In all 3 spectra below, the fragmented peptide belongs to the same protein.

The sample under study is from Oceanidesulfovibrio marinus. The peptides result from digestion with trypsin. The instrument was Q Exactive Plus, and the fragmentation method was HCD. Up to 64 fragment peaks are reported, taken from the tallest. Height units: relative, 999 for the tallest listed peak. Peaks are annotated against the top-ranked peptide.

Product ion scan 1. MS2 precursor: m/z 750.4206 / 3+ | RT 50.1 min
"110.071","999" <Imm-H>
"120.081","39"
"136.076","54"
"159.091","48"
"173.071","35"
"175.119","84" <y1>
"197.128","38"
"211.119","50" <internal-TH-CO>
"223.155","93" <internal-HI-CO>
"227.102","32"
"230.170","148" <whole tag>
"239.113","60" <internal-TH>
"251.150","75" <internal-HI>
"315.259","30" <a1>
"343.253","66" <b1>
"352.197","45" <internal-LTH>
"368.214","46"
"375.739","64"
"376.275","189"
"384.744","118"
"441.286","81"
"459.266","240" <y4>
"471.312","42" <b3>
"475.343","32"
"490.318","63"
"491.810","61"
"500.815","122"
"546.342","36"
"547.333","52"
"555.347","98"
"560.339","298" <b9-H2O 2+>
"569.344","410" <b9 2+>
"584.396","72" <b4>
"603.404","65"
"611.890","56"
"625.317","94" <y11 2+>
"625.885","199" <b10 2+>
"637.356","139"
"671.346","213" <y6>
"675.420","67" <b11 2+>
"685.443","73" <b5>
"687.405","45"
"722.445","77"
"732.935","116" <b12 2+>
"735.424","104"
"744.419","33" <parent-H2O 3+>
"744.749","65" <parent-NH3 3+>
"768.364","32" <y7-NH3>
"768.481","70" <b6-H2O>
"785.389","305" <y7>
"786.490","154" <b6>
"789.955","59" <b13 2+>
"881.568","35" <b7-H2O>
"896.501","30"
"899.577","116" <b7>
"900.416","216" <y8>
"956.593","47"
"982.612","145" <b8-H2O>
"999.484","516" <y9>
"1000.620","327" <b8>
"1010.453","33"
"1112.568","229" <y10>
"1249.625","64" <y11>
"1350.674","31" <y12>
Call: (tmt)-IGALTTLTHIVDNPDVNAR
Probability correct: 0.99

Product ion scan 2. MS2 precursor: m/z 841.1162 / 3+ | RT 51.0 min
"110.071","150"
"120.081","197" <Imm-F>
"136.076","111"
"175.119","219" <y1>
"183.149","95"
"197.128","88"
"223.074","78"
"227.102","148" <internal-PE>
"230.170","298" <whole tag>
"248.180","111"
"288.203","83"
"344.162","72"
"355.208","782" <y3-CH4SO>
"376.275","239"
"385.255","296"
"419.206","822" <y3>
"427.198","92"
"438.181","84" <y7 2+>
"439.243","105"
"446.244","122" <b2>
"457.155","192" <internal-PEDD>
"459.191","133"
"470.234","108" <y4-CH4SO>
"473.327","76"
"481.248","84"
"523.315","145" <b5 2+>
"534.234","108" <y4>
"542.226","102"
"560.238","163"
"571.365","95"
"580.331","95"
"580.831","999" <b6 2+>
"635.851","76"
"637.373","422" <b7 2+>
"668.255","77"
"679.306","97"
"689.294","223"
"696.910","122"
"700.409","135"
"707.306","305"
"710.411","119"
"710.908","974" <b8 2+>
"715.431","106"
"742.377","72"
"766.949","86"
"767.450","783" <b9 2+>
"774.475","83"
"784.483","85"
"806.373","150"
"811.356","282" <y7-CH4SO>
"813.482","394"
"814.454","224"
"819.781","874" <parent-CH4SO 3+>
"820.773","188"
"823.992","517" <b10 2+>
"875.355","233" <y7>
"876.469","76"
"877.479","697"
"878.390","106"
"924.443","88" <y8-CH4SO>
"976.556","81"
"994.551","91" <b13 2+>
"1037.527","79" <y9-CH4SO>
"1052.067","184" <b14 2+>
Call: (tmt)-TDK(tmt)IEDIFILPEDDPM(ox)R
Probability correct: 0.99

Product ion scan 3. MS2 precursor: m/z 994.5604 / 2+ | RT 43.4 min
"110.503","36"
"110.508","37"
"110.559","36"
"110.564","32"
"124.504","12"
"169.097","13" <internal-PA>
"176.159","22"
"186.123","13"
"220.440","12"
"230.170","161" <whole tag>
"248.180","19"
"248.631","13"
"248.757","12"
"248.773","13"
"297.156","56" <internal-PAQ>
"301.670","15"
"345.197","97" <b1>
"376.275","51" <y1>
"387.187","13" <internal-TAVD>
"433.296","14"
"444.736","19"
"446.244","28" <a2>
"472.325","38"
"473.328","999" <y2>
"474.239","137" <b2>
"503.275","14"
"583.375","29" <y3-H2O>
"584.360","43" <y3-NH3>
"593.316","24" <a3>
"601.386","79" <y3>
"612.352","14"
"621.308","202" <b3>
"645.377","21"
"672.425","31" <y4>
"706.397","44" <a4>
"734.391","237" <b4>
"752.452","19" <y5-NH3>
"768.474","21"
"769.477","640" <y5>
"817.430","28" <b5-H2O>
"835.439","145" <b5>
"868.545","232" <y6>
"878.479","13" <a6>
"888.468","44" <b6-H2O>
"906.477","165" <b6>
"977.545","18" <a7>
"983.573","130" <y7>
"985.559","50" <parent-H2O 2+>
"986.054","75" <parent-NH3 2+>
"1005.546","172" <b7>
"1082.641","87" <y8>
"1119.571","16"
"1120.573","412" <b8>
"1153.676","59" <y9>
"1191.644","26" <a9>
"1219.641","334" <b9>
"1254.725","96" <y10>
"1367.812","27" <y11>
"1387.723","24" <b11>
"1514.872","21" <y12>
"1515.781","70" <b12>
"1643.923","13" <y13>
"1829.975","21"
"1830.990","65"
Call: (tmt)-DEFITAVDVPAQPK(tmt)
Probability correct: 0.99

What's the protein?
Xanthine dehydrogenase family protein subunit M (DQK91_14280, A0A6P1ZIL5).

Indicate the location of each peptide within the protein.
IGALTTLTHIVDNPDVNAR (70-88), TDKIEDIFILPEDDPMR (184-200), DEFITAVDVPAQPK (207-220).

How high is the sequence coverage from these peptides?
covered=50; length=326 residues; coverage=15%